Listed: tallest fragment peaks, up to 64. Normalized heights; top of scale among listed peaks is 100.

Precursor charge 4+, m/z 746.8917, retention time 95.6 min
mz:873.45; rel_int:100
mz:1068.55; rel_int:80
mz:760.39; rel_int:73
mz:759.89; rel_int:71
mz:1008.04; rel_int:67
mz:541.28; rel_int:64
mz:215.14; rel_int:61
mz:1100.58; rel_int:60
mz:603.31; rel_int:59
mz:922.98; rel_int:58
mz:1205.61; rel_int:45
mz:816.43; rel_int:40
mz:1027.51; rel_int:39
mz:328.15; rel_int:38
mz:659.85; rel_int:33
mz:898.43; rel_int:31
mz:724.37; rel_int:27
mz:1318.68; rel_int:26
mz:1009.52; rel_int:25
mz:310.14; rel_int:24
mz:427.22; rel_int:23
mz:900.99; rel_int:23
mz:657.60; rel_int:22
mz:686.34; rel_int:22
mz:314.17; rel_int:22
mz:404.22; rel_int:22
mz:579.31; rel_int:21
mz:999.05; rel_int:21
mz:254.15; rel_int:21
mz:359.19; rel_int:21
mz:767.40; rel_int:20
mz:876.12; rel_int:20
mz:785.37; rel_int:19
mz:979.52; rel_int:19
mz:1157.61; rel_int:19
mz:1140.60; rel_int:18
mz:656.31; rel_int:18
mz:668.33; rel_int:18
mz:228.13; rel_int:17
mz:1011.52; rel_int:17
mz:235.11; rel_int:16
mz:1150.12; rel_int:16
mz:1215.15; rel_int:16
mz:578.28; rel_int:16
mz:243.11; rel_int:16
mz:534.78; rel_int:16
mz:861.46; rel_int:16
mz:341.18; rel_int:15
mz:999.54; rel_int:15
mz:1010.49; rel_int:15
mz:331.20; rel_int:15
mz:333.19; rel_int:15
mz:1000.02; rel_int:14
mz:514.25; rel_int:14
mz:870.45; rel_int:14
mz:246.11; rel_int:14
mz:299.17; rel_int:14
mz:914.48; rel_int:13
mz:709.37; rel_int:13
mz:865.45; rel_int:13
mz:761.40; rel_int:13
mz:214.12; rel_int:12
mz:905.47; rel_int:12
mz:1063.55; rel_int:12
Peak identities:
333.19 → y_3
404.22 → y_4
541.28 → y_5
656.31 → y_6
898.43 → y_8
1011.52 → y_9
1068.55 → y_10
534.78 → y_10++
1205.61 → y_11
603.31 → y_11++
1318.68 → y_12
659.85 → y_12++
724.37 → y_13++
759.89 → y_14++
816.43 → y_15++
873.45 → y_16++
922.98 → y_17++
979.52 → y_18++
1008.04 → y_19++
1100.58 → y_21++
1150.12 → y_22++
876.12 → y_25+++
215.14 → b_2
359.19 → b_4
686.34 → b_7
1027.51 → b_11
1140.60 → b_12
914.48 → y_17-NH3++
999.54 → y_19-NH3++
1063.55 → y_20-NH3++
254.15 → b_3-H2O
341.18 → b_4-H2O
668.33 → b_7-H2O
767.40 → b_8-H2O
1010.49 → b_11-NH3
331.20 → a_4
214.12 → internal VN
228.13 → internal NL
243.11 → internal GQG
246.11 → internal TGS
299.17 → internal QGL
310.14 → internal PTE-H2O
314.17 → internal LAE
328.15 → internal PTE
427.22 → internal PTEV
760.39 → y_14++ iso1
Leading candidate: ITGSPTEVGQGLVNLAELHGLLEDHAASR
Confidence in the match: 0.99
Monoisotopic mass: 2983.5363 Da
Share of listed intensity explained: 83%
Bonds covered: 20 of 28
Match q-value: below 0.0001
Residues the ladder does not order: I1-T2, G3-S4, P5-E7, G9-Q10, L22-E23, A27-R29

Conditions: Organism(s): Myxococcus xanthus DK 1622. Enzyme: trypsin. Instrument for these spectra: Q Exactive.